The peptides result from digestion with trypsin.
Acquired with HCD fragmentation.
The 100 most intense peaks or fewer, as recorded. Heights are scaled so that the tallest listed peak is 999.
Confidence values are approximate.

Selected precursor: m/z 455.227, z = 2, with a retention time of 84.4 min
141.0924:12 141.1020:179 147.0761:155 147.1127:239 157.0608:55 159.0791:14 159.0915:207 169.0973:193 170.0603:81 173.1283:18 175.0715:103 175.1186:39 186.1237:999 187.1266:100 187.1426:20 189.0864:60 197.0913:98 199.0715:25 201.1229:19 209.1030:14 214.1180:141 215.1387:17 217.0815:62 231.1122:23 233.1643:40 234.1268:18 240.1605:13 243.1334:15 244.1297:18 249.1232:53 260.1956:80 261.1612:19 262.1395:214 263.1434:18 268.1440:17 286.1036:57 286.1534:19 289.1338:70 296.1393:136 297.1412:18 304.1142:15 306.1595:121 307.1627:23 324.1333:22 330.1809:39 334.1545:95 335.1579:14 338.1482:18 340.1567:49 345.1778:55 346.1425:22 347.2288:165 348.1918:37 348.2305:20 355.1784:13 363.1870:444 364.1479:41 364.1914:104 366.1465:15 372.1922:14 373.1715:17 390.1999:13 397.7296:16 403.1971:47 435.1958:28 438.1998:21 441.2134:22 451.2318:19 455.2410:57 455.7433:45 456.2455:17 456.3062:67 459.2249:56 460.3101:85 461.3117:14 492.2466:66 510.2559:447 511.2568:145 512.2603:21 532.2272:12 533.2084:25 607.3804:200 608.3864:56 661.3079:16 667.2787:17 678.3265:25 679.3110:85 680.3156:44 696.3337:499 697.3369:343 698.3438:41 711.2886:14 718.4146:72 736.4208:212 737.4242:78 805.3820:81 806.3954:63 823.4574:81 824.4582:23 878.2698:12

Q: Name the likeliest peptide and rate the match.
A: NVWFTDK [0.99]

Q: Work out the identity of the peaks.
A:
y1	147.1127
immonium W	159.0915
a2	186.1237
a2 M+1	187.1266
int TD-CO	189.0864
b2-NH3	197.0913
int TD-H2O	199.0715
b2	214.1180
int TD	217.0815
int FT-H2O	231.1122
y2-H2O	244.1297
int FT	249.1232
y2	262.1395
y2 M+1	263.1434
int VW	286.1534
int WF-CO	306.1595
int WF-CO M+1	307.1627
int WF	334.1545
int WF M+1	335.1579
y5-NH3^2	340.1567
y3-H2O	345.1778
y3	363.1870
int FTD	364.1479
y3 M+1	364.1914
y4-H2O	492.2466
y4	510.2559
y4 M+1	511.2568
y4 M+2	512.2603
y5-H2O	678.3265
y5-NH3	679.3110
y5-NH3 M+1	680.3156
y5	696.3337
y5 M+1	697.3369
y5 M+2	698.3438
Probable co-eluting peptide: SSEFLSLK [z=2] - b2 175.0715, y2 260.1956, b3 304.1142, y3 347.2288, y4 460.3101, y5 607.3804, y6 736.4208, y7 823.4574